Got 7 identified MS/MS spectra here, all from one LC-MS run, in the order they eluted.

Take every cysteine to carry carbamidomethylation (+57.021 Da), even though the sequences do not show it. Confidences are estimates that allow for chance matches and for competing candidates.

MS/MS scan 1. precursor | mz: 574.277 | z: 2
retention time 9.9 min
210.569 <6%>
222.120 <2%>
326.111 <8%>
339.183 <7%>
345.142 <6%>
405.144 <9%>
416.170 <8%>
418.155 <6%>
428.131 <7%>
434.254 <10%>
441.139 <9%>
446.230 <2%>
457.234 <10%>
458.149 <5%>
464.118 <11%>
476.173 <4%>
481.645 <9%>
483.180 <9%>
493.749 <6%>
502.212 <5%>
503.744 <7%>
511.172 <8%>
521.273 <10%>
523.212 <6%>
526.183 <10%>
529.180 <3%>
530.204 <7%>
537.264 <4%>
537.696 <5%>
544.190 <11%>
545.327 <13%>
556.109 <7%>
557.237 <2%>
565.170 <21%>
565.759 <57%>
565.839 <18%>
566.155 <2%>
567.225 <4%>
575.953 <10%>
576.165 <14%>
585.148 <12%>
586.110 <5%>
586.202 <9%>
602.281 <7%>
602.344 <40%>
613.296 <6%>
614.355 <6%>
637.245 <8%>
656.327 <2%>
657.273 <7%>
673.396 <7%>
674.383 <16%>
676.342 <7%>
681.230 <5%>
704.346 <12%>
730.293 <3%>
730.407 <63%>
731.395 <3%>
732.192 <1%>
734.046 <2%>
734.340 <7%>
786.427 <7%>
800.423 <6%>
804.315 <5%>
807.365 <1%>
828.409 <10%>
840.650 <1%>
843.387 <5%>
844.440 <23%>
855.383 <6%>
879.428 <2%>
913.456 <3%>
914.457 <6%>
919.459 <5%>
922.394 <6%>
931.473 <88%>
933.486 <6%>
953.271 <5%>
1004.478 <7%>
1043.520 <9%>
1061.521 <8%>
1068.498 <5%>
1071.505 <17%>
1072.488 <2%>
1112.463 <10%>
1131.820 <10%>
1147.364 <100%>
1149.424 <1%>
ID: SESNGAGGLVEK (secure, 99%)
Matched peaks: 545.327 -> y5, 602.344 -> y6, 673.396 -> y7, 730.407 -> y8, 844.440 -> y9, 931.473 -> y10, 418.155 -> b4, 913.456 -> y10-H2O, 914.457 -> y10-NH3, 457.234 -> y10-H2O²⁺, 1043.520 -> y11-NH3, 458.149 -> b5-NH3, 529.180 -> b6-NH3, 586.202 -> b7-NH3, 855.383 -> b10-NH3, 565.759 -> prec-NH3²⁺

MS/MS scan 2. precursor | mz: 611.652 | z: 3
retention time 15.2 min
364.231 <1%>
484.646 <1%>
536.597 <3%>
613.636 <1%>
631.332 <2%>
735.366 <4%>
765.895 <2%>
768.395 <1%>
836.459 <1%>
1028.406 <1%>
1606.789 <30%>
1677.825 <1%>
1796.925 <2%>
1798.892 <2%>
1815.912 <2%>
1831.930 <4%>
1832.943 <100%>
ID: LIHGGLSGTTQHDLVER (probable, 90%)
Matched peaks: 631.332 -> y5, 768.395 -> y6, 735.366 -> y14²⁺, 1606.789 -> y15, 364.231 -> b3, 836.459 -> b9, 1832.943 -> prec

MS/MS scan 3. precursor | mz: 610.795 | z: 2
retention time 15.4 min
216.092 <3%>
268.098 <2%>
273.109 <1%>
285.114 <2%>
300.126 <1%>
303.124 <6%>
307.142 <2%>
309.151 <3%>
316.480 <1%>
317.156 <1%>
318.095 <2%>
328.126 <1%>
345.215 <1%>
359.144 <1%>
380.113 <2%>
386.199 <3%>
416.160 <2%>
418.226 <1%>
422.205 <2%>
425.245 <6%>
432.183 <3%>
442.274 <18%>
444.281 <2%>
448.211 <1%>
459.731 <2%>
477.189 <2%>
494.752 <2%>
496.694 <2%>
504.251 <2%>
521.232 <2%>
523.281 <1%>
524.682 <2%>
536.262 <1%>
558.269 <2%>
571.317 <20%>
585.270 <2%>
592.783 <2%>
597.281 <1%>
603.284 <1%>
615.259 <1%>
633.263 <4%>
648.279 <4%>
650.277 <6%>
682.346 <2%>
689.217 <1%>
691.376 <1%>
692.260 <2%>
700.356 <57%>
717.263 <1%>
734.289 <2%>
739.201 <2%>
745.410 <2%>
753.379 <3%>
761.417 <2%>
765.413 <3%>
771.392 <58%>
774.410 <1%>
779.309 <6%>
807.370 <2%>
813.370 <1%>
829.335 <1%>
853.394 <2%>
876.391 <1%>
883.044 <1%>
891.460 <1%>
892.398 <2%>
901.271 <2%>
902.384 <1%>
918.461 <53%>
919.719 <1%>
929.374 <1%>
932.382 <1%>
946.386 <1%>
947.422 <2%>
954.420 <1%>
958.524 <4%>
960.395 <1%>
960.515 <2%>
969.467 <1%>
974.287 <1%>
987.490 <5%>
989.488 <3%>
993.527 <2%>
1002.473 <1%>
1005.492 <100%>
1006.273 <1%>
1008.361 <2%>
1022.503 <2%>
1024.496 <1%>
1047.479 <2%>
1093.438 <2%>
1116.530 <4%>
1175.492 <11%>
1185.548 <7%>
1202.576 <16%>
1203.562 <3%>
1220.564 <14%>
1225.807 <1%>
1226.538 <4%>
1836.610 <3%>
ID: SQSFAEEPAVR (secure, 99%)
Matched peaks: 345.215 -> y3, 442.274 -> y4, 571.317 -> y5, 700.356 -> y6, 771.392 -> y7, 386.199 -> y7²⁺, 918.461 -> y8, 459.731 -> y8²⁺, 1005.492 -> y9, 216.092 -> b2, 303.124 -> b3, 521.232 -> b5, 650.277 -> b6, 779.309 -> b7, 425.245 -> y4-NH3, 682.346 -> y6-H2O, 753.379 -> y7-H2O, 987.490 -> y9-H2O, 1116.530 -> y10-NH3, 558.269 -> y10-H2O²⁺, 285.114 -> b3-H2O, 432.183 -> b4-H2O

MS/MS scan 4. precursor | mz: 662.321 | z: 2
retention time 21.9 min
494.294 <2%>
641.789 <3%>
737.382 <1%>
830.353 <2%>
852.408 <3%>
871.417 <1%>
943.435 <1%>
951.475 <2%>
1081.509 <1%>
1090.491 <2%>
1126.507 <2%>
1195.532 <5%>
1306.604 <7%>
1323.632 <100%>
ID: KDEVDAGDLFSK (probable, 90%)
Matched peaks: 494.294 -> y4, 737.382 -> y7, 852.408 -> y8, 951.475 -> y9, 1195.532 -> y11, 830.353 -> b8, 943.435 -> b9, 1090.491 -> b10, 1323.632 -> prec

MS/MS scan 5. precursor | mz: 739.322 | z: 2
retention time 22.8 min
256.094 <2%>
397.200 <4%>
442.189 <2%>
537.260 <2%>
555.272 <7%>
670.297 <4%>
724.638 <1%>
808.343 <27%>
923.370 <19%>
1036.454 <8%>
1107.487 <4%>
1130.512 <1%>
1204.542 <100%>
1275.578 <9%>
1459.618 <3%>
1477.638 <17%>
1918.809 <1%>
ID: DSAPALDPDEEYR (secure, 99%)
Matched peaks: 808.343 -> y6, 923.370 -> y7, 1036.454 -> y8, 1107.487 -> y9, 1204.542 -> y10, 1275.578 -> y11, 442.189 -> b5, 555.272 -> b6, 670.297 -> b7, 256.094 -> b3-H2O, 537.260 -> b6-H2O, 1477.638 -> prec

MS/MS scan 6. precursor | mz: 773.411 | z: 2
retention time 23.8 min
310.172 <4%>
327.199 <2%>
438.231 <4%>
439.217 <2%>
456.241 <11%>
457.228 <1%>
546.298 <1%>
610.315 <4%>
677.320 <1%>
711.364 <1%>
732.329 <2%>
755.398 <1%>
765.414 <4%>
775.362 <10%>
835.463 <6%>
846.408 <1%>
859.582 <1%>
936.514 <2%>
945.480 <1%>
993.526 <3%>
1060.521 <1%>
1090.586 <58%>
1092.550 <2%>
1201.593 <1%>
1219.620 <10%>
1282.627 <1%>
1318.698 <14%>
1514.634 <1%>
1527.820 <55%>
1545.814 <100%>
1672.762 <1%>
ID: QVVEPGTAGYNAIVK (probable, 90%)
Matched peaks: 835.463 -> y8, 936.514 -> y9, 993.526 -> y10, 1090.586 -> y11, 1219.620 -> y12, 1318.698 -> y13, 327.199 -> b3, 456.241 -> b4, 610.315 -> b6, 711.364 -> b7, 1201.593 -> y12-H2O, 310.172 -> b3-NH3, 438.231 -> b4-H2O, 439.217 -> b4-NH3, 1282.627 -> b13-H2O, 1545.814 -> prec

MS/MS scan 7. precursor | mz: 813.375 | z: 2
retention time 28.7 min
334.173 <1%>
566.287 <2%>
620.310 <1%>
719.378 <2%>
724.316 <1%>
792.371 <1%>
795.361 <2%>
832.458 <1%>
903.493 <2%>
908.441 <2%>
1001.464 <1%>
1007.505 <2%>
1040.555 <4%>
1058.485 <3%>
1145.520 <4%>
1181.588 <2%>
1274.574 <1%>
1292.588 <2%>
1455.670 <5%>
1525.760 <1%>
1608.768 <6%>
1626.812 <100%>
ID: VAYFSGNSYAEYVR (probable, 90%)
Matched peaks: 566.287 -> y4, 1001.464 -> y8, 1058.485 -> y9, 1145.520 -> y10, 1292.588 -> y11, 1455.670 -> y12, 334.173 -> b3, 620.310 -> y5-NH3, 1274.574 -> y11-H2O

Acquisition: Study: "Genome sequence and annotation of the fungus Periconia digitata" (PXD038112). The sample derives from Periconia digitata. Recorded for this sample: strain: Y3 (CNCM I-4278); material: mycelium. Enzyme: trypsin. Measured on timsTOF Pro.